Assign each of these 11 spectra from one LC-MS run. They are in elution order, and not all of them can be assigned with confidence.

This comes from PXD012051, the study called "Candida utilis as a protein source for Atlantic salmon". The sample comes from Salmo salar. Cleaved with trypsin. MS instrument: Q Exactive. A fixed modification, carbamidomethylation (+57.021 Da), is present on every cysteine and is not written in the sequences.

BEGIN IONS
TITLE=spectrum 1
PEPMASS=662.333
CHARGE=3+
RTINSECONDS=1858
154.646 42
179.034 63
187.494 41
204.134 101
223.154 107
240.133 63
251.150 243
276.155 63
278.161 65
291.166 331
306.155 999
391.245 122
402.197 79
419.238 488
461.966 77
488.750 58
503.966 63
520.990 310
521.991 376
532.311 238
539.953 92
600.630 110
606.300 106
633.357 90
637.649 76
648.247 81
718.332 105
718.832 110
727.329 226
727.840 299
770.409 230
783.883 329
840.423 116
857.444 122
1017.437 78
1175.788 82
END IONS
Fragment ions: 204.134 y2 +GK, 291.166 y3 +S, 532.311 y5 +LQ, 633.357 y6 +T, 770.409 y7 +H, 857.444 y8 +S, 727.329 y14++, 840.423 y16++ +LL, 606.300 y17+++ +H, 306.155 b3 +[+26.0157]-AAH, 419.238 b4 +L, 783.883 b15++, 402.197 y4-NH3, 488.750 y9-H2O++, 718.332 b14-H2O++, 278.161 a3, 391.245 a4, 223.154 int. HL-CO, 251.150 int. HL, 718.832 b14-H2O++ isotope
Peptide call: [+26.0157]-AAHLLGGETDHSHTLQSGK
Est. probability: 0.85

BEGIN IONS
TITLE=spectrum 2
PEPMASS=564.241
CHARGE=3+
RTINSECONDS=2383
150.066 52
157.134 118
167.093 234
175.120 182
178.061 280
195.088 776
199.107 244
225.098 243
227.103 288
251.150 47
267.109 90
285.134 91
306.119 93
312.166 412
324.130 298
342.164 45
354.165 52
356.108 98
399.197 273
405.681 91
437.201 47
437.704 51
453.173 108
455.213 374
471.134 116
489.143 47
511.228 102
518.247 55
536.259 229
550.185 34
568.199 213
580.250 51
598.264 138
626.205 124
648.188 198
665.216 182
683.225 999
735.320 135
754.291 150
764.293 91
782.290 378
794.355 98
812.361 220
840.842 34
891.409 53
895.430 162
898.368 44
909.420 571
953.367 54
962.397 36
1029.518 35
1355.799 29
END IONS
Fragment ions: 312.166 y3 +HGV, 399.197 y4 +S, 536.259 y5 +H, 342.164 y6++ +F, 812.361 y7 +E, 909.420 y8 +P, 455.213 y8++, 195.088 b2 +GH, 324.130 b3 +E, 453.173 b4 +E, 568.199 b5 +D, 683.225 b6 +D, 782.290 b7 +V, 518.247 y5-H2O, 794.355 y7-H2O, 891.409 y8-H2O, 306.119 b3-H2O, 550.185 b5-H2O, 665.216 b6-H2O, 167.093 a2, 199.107 int. PE-CO, 225.098 int. HS, 227.103 int. PE, 267.109 int. HE, 285.134 int. FH, 489.143 int. EEDD, 511.228 int. PEFH, 598.264 int. PEFHS, 735.320 int. PEFHSH
Peptide call: GHEEDDVPEFHSHGV
Est. probability: 0.99

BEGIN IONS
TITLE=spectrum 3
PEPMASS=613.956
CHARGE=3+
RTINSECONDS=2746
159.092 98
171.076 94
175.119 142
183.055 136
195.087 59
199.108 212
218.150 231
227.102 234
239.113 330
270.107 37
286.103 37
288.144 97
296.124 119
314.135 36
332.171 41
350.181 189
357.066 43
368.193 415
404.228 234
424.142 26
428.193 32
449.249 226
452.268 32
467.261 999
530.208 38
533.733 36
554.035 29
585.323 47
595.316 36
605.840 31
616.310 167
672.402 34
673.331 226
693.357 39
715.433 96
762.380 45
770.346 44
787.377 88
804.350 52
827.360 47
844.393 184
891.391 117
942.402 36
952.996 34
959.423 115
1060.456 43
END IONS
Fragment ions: 218.150 y2 +AK, 404.228 y3 +W, 616.310 y5 +PD, 673.331 y6 +G, 787.377 y7 +N, 844.393 y8 +G, 959.423 y9 +D, 368.193 b3 +H[+15.9949]TI, 467.261 b4 +V, 693.357 b6 +PE, 770.346 y7-NH3, 827.360 y8-NH3, 942.402 y9-NH3, 350.181 b3-H2O, 449.249 b4-H2O, 762.380 b7-H2O, 199.108 int. PE-CO, 227.102 int. PE, 270.107 int. GPD, 296.124 int. PES-H2O, 314.135 int. PES, 530.208 int. PESTD, 159.092 Imm-W
Peptide call: H[+15.9949]TIVPESTDGNGPDWAK
Est. probability: 0.45

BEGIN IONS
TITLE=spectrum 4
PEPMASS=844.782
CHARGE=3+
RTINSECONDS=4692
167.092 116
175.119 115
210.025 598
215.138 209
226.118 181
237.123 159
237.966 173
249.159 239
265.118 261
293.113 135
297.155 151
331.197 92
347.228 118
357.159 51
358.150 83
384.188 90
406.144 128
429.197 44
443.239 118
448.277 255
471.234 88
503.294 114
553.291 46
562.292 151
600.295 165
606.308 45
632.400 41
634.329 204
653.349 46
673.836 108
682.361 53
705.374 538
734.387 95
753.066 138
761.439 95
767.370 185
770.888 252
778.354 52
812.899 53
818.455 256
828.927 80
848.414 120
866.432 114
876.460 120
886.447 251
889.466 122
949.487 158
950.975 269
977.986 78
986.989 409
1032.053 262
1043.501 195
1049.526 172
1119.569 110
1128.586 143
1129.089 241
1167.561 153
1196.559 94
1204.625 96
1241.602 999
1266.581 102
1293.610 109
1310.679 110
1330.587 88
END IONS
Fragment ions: 347.228 y3 +SIK, 448.277 y4 +T, 632.400 y6 +AI, 761.439 y7 +E, 876.460 y8 +D, 1310.679 y12, 705.374 y13++ +V, 1128.586 y20++, 471.234 b4, 889.466 b7 +YVR, 562.292 b9++ +PH, 828.927 b14++, 886.447 b15++ +D, 950.975 b16++ +E, 553.291 b9-H2O++, 1204.625 b10-H2O, 249.159 a2, 443.239 a4, 358.150 int. YGH, 429.197 int. LDEA, 1129.089 y20++ isotope
Peptide call: LYGHYVRPHVGTYLDEAITSIK
Est. probability: 0.90

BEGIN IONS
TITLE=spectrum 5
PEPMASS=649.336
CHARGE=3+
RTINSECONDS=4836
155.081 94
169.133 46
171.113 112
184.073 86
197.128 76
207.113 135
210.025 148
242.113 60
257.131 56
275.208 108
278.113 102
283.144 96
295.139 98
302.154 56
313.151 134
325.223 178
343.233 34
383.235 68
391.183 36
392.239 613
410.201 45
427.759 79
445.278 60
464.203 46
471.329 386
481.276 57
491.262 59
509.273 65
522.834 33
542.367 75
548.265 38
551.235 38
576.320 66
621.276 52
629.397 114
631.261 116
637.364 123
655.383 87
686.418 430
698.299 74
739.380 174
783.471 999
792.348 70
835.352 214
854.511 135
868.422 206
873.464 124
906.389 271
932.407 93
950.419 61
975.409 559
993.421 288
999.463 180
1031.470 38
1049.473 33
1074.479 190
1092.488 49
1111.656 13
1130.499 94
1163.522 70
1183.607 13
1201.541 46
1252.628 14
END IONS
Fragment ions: 275.208 y2 +KK, 471.329 y4 +PV, 542.367 y5 +A, 629.397 y6 +S, 686.418 y7 +G, 783.471 y8 +P, 392.239 y8++, 854.511 y9 +A, 427.759 y9++, 1111.656 y12 +ASV, 278.113 b2 +[+43.0058]-AY, 835.352 b6, 906.389 b7 +A, 993.421 b8 +S, 1092.488 b9 +V, 1163.522 b10 +A, 383.235 y8-H2O++, 631.261 b5-H2O, 975.409 b8-H2O, 1074.479 b9-H2O, 155.081 int. PG, 169.133 int. PV-CO, 171.113 int. VA, 197.128 int. PV, 242.113 int. PGS, 313.151 int. APGS, 325.223 int. PVK, 410.201 int. PGSAP, 509.273 int. PGSAPV
Peptide call: [+43.0058]-AYFSHWASVAPGSAPVKK
Est. probability: 0.85

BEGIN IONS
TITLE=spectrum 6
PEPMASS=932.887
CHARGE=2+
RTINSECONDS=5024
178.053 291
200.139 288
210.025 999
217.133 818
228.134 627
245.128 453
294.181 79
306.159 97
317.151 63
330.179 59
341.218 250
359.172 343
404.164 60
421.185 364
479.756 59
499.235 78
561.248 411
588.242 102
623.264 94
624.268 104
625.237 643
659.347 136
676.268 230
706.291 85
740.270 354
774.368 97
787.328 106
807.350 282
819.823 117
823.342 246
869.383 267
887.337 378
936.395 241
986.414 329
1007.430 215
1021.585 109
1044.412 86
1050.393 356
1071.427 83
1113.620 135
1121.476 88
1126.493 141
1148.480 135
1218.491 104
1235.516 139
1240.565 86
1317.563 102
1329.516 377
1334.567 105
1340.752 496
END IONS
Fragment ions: 421.185 y3 +CNK, 625.237 y5 +GM[+15.9949], 740.270 y6 +N[+0.9840], 887.337 y7 +F, 1050.393 y8 +Y, 228.134 b2 +IN, 561.248 y5-CH4SO, 676.268 y6-CH4SO, 823.342 y7-CH4SO, 1329.516 y11-CH4SO, 200.139 a2, 359.172 int. NPF, 588.242 int. PFNND
Peptide call: INPFNNDYFN[+0.9840]GM[+15.9949]CNK
Est. probability: 0.90

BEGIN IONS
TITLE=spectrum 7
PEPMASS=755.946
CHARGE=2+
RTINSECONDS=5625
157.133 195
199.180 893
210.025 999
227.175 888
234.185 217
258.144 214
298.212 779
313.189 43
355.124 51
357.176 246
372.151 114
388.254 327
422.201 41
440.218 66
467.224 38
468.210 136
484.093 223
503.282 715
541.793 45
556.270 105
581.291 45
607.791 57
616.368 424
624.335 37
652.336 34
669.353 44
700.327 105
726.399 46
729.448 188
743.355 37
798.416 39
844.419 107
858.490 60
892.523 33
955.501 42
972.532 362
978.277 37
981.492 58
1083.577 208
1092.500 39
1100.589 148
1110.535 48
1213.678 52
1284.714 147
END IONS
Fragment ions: 388.254 y3 +LQK, 503.282 y4 +N[+0.9840], 616.368 y5 +L, 729.448 y6 +I, 858.490 y7 +E, 972.532 y8 +N, 1100.589 y9 +Q, 1213.678 y10 +I, 1284.714 y11 +A, 227.175 b2 +II, 298.212 b3 +A, 258.144 y2-NH3, 955.501 y8-NH3, 1083.577 y9-NH3, 541.793 y9-H2O++, 199.180 a2, 313.189 int. AIQ, 357.176 int. NEI, 372.151 int. QNE
Peptide call: IIAIQNEILN[+0.9840]LQK
Est. probability: 0.98

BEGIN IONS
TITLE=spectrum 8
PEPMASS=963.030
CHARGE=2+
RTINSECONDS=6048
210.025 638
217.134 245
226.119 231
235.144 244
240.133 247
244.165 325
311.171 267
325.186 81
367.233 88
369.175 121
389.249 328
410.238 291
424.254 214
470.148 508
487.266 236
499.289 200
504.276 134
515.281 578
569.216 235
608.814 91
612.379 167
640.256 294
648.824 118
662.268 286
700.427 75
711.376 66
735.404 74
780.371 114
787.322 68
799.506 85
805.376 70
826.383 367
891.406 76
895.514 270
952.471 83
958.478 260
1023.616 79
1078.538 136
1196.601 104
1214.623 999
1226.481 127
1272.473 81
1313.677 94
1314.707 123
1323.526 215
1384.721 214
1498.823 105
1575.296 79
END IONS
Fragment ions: 389.249 y3 +NKK, 504.276 y4 +N[+0.9840], 891.406 y7 +EEE, 1214.623 y10 +PLL, 1313.677 y11 +V, 1384.721 y12 +A, 612.379 b7, 1196.601 y10-H2O, 410.238 b5-H2O
Peptide call: GIVSALAVPLLEEEN[+0.9840]NKK
Est. probability: 0.85

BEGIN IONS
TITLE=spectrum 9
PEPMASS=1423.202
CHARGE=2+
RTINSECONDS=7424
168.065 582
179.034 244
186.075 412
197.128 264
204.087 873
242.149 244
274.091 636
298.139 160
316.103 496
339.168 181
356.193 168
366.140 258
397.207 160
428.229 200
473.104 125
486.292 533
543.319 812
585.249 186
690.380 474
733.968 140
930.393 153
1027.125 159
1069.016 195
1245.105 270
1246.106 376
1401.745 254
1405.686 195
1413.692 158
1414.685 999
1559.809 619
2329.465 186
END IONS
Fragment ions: 486.292 y4, 543.319 y5 +G, 690.380 y6 +F, 1559.809 y13, 1245.105 y22++, 242.149 b2 +QL, 356.193 b3 +N, 339.168 b3-NH3, 1413.692 prec-H2O++, 298.139 int. PAE, 397.207 int. GPLE, 585.249 int. PAETGE
Peptide call: QLNPAETGEMVDGDRLEWLFGPLEK as its M+1 isotope
Est. probability: 0.90

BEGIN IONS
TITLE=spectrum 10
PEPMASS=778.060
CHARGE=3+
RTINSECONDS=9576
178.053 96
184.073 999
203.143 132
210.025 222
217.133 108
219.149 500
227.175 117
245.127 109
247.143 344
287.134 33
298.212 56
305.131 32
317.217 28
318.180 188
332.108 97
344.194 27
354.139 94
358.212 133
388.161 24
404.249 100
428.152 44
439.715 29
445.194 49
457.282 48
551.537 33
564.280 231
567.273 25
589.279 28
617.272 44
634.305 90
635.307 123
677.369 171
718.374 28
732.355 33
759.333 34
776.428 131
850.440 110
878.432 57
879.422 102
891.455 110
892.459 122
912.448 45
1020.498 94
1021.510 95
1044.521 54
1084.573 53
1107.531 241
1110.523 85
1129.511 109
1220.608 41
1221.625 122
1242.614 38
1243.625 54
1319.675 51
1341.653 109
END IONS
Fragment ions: 317.217 y3 +AVK, 404.249 y4 +S, 564.280 y5 +C, 677.369 y6 +L, 776.428 y7 +V, 891.455 y8 +D, 1129.511 y10 +SE[+21.9819], 1242.614 y11 +I, 1341.653 y12 +V, 247.143 b2 +VF, 318.180 b3 +A, 634.305 b6 +MAN, 878.432 b8 +PF, 617.272 b6-NH3, 219.149 a2, 358.212 int. PFI, 388.161 int. AMAN, 457.282 int. PFIV, 892.459 y8 isotope, 1243.625 y11 isotope
Peptide call: VFAMANPFIVISEDVLCSAVK, carrying a sodium ion in place of a proton (+21.982 Da) at an undetermined site
Est. probability: 0.90

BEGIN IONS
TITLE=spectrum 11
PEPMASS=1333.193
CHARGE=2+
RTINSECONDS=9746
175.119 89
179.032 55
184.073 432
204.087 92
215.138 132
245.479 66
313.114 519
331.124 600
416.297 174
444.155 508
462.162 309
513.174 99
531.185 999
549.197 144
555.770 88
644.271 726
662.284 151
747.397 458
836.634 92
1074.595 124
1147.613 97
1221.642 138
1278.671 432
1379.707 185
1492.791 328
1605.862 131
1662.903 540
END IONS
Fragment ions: 175.119 y1 +R, 416.297 y3 +LK, 747.397 y6 +TDD, 1074.595 y9 +IVD, 1221.642 y10 +F, 1278.671 y11 +G, 1379.707 y12 +T, 1492.791 y13 +L, 1605.862 y14 +L, 1662.903 y15 +G, 331.124 b3 +[+43.0058]-DAT, 462.162 b4 +M, 549.197 b5 +S, 662.284 b6 +I, 313.114 b3-H2O, 444.155 b4-H2O, 531.185 b5-H2O, 644.271 b6-H2O, 215.138 int. LT
Peptide call: [+43.0058]-DATMSILDIGLLTGFIVDTDDLKR
Est. probability: 0.90